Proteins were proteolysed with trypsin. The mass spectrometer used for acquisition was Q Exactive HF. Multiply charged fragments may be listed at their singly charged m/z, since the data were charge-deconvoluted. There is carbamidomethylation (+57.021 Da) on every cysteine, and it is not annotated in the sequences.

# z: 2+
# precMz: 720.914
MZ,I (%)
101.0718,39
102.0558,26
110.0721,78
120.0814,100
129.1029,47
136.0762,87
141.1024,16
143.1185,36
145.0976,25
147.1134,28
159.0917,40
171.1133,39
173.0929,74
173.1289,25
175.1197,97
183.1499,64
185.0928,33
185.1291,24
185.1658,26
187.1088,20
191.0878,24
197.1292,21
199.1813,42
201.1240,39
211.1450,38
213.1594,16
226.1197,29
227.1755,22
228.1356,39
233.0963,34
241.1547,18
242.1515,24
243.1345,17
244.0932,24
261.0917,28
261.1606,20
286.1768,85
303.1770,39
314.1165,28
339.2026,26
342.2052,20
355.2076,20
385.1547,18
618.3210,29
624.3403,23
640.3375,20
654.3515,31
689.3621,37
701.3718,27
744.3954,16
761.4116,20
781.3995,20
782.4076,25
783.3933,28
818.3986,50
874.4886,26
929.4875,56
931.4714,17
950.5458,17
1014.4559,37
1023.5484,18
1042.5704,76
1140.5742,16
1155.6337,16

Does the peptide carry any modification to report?
Nope.

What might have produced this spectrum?
TALILDIFAQHAK [99%]

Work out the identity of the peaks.
y1+ (147.11); y3+ (355.21); y6+ (701.37); y8+ (929.49); y9+ (1042.57); b2+ (173.09); b3+ (286.18); y1-H2O+ (129.10); y2-NH3+ (201.12); a2+ (145.10); int ILD (342.21); imm(Q) (101.07); imm(H) (110.07); imm(F) (120.08)

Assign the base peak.
Peak at m/z 120.0814, assigned imm(F): the immonium ion of phenylalanine.

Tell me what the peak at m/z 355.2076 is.
The peak at m/z 355.2076 is assigned to y3+, which represents the last 3 residues (HAK), charge 1+.